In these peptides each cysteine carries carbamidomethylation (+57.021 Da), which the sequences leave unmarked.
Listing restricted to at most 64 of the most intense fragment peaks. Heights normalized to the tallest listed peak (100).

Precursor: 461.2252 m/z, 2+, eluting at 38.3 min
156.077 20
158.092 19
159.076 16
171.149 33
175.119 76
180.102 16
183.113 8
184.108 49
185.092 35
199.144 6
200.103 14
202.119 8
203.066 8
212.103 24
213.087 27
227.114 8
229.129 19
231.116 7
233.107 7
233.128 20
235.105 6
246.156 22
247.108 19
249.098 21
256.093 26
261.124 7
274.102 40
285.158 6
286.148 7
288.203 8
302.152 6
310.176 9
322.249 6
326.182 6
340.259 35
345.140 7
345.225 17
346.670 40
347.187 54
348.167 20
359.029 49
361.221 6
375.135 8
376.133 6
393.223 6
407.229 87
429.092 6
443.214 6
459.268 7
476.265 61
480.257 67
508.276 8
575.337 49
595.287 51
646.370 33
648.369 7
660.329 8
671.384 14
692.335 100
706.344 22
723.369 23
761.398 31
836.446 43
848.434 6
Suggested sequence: QTPDSFAR - near certain, 99%
Elemental formula: C39H60N12O14
Calculated monoisotopic mass: 920.4352 Da
Error: +0.7 ppm
Intensity explained: 31%
Backbone bonds with an ion: 6 of 7
Order not fixed by the main ion series: Q1-T2
Assigned peaks:
| m/z | ion |
|---|---|
| 158.092 | y1-NH3 |
| 175.119 | y1 |
| 202.119 | a2 |
| 212.103 | b2-H2O |
| 213.087 | b2-NH3 |
| 229.129 | y2-NH3 |
| 246.156 | y2 |
| 346.670 | y6²⁺ |
| 393.223 | y3 |
| 480.257 | y4 |
| 595.287 | y5 |
| 692.335 | y6 |

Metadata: Organism: Pseudomonas aeruginosa PAO1. The proteins underwent trypsin digestion. Data were collected on Q Exactive.